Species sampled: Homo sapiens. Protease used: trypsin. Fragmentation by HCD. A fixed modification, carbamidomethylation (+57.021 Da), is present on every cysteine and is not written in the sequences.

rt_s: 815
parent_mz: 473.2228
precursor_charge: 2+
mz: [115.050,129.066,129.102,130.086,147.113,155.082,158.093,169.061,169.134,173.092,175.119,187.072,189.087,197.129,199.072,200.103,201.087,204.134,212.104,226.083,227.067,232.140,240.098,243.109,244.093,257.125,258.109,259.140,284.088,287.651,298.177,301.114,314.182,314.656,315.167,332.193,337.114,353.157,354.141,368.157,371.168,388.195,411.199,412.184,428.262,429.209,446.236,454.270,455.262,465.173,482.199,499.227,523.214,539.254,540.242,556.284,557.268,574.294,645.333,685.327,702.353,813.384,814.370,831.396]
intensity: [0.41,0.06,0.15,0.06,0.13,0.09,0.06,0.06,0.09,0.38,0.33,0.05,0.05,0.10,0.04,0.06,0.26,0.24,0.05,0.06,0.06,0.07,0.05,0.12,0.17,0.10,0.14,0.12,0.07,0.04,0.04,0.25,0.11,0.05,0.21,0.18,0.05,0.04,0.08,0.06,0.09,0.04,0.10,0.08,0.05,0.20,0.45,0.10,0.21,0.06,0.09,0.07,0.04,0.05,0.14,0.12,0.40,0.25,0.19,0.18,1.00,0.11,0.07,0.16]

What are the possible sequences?
1) [Carbamyl]-AEGAQNQGK - confident

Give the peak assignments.
702.353 is y7 | 446.236 is y4 | 115.050 is b1 | 557.268 is y5-NH3 | 574.294 is y5 | 301.114 is b3 | 204.134 is y2 | 315.167 is y3-NH3 | 429.209 is y4-NH3 | 645.333 is y6 | 332.193 is y3 | 685.327 is y7-NH3 | 244.093 is b2 | 831.396 is y8 | 129.102 is y1-H2O | 258.109 is int(EGA) | 147.113 is y1 | 243.109 is int(QN) | 314.182 is y3-H2O | 813.384 is y8-H2O | 257.125 is int(GAQ) | 482.199 is b5-H2O | 371.168 is int(QNQ) | 354.141 is b4-H2O | 814.370 is y8-NH3 | 226.083 is b2-H2O | 200.103 is int(AQ) | 169.061 is int(EG-H2O) | 129.066 is int(GA) | 130.086 is y1-NH3 | 314.656 is y6-NH3++ | 240.098 is int(EGA-H2O) | 187.072 is int(EG) | 287.651 is y5++

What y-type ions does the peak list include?
y1, y2, y3, y4, y5, y6, y7 and y8.

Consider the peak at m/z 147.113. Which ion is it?
Ion: y1. m/z: 147.113. Corresponds to the last residue (K), charge 1+.

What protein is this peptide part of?
Ribosome-binding protein 1 (RRBP1, Q9P2E9), residues 262 to 270.